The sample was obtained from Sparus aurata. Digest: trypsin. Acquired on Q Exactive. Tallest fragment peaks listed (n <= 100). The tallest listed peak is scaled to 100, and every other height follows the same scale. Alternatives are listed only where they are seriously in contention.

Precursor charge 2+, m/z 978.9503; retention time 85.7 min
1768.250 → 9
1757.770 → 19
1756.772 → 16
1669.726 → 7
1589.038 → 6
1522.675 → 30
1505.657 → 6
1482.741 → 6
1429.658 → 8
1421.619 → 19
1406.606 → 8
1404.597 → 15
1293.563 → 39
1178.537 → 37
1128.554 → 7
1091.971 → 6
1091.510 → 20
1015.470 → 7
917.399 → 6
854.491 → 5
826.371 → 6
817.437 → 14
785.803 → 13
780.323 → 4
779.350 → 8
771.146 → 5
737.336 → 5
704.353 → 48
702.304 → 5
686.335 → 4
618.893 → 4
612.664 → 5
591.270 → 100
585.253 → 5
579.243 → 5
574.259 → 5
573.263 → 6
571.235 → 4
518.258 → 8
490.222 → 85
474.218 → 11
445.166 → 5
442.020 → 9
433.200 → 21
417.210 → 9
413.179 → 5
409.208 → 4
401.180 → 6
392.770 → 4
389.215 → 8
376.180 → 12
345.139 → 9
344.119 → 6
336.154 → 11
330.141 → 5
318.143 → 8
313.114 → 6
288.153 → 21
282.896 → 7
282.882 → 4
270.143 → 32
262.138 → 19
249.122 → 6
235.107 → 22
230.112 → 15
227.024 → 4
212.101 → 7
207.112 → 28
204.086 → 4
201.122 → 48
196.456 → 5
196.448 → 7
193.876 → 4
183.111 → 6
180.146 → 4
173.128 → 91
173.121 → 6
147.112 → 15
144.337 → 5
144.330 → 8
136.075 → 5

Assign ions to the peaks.
y1	147.11
y2	262.14
y3	376.18
y4	433.20
y5	490.22
y6	591.27
y7	704.35
y8	817.44
y10	1091.51
y11	1178.54
y12	1293.56
y13	1421.62
y14	1522.68
y15	1669.73
y16	1756.77
b2	201.12
b3	288.15
b7	779.35
y6-H2O	573.26
y7-H2O	686.34
y13-NH3	1404.60
y13-H2O²⁺	702.30
y14-NH3	1505.66
y15-H2O²⁺	826.37
b2-H2O	183.11
b3-H2O	270.14
b4-H2O	417.21
b5-H2O	518.26
a2	173.13
internal SF-CO	207.11
internal TQ-H2O	212.10
internal TQ	230.11
internal SF	235.11
internal FT	249.12
internal SFT-H2O	318.14
internal TGGN	330.14
internal SFT	336.15
internal GGND	344.12
internal TQD	345.14
internal QDSN	445.17
y16 M+1	1757.77

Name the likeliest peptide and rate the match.
TVSFTQDSNC(cam)LLTGGNDK
Confidence in the match: 99%
Could also be: none found

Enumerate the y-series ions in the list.
y1, y2, y3, y4, y5, y6, y7, y8, y10, y11, y12, y13, y14, y15 and y16.

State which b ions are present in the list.
b2, b3 and b7.

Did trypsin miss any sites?
None were missed.